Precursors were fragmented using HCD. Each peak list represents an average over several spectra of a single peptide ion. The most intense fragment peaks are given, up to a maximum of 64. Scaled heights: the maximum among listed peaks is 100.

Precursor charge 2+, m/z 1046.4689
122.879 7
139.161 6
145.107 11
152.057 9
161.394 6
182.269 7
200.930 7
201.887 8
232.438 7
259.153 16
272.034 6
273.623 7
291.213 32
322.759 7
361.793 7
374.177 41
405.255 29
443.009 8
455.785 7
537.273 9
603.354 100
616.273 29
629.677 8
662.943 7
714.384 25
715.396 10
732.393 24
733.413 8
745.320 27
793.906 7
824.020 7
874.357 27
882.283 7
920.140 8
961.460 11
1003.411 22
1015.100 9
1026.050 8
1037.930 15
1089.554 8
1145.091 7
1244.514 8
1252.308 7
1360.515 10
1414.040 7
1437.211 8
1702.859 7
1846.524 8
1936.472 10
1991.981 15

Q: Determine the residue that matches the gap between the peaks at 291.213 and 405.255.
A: They sit 114.042 apart, and that matches asparagine (N) (residue mass 114.043).

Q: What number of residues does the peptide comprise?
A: A total of 15 residues.

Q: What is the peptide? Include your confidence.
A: {"[iTRAQ4plex]-NDQNEEEQNDEPTNK[iTRAQ4plex]": "secure, 99%"}

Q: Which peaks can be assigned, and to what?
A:
cleaved tag: 145.107
b1: 259.153
y1: 291.213
b2: 374.177
y2: 405.255
y4: 603.354
b4: 616.273
y5-H2O: 714.384
y5-H2O isotope: 715.396
y5: 732.393
b5: 745.320
b6: 874.357
y7: 961.460
b7: 1003.411
p-NH3++: 1037.930
b10: 1360.515